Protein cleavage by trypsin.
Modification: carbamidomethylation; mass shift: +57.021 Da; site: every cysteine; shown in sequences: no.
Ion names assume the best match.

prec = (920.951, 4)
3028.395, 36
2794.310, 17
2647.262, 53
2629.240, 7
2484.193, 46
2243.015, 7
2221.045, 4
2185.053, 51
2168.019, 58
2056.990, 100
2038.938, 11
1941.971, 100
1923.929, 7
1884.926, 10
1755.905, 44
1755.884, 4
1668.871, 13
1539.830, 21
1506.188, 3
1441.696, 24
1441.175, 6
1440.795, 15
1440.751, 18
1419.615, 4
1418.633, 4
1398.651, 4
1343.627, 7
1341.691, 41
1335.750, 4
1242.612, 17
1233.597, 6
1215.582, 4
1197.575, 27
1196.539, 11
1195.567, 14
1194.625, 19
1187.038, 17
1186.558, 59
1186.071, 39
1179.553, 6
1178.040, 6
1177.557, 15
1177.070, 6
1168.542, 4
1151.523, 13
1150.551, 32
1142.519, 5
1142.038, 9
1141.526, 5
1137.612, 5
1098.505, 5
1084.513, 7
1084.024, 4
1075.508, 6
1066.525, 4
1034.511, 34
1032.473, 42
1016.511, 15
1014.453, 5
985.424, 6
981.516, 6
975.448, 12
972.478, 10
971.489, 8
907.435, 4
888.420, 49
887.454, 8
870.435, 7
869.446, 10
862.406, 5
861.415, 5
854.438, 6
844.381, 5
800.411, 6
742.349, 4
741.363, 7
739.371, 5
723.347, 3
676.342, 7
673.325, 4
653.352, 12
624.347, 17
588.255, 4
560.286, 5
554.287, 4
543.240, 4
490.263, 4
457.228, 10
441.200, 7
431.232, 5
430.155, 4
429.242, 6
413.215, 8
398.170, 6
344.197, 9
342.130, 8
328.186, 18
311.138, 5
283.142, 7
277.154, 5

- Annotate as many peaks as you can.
  277.154 = int YL | 283.142 = int FY-CO | 311.138 = int FY | 328.186 = b3 | 342.130 = int DEP | 344.197 = int PVF | 398.170 = int SFY | 430.155 = int ADQD | 431.232 = int PVFS | 441.200 = int VDEP | 457.228 = b4 | 554.287 = b5 | 624.347 = y5 | 653.352 = b6 | 739.371 = y6 | 741.363 = int PVFSFY | 800.411 = b7 | 869.446 = b8-H2O | 887.454 = b8 | 971.489 = y18^2 | 981.516 = y8 | 1016.511 = b9-H2O | 1034.511 = b9 | 1075.508 = y29^3 | 1084.024 = y20-H2O^2 | 1084.513 = y20-NH3^2 | 1137.612 = y10 | 1141.526 = y21-H2O^2 | 1142.038 = y21-NH3^2 | 1150.551 = y21^2 | 1177.070 = y22-H2O^2 | 1177.557 = y22-NH3^2 | 1179.553 = b10-H2O | 1186.071 = y22^2 | 1194.625 = y11 | 1197.575 = b10 | 1233.597 = y23-H2O^2 | 1242.612 = y23^2 | 1341.691 = y12 | 1440.751 = y13 | 1441.175 = y26^2 | 1506.188 = y27-NH3^2 | 1539.830 = y14 | 1668.871 = y15 | 1755.905 = y16 | 1884.926 = y17 | 1923.929 = y18-H2O | 1941.971 = y18 | 2056.990 = y19 | 2168.019 = y20-NH3 | 2185.053 = y20 | 2484.193 = y23 | 2629.240 = y24-H2O | 2647.262 = y24 | 2794.310 = y25 | 3028.395 = y27

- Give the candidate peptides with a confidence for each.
  LVDEPVFSFYLADQDGESEVVFGGVNKDRYTGK (confidence 99%)
Likely interfering peptide: AALESGANFWNAGEFYGSPDWNTQK, 3+, precursor 920.75. Ions: 490.263 = y4 | 676.342 = y5 | 861.415 = b9 | 888.420 = y7 | 975.448 = y8 | 1032.473 = y9 | 1418.633 = b14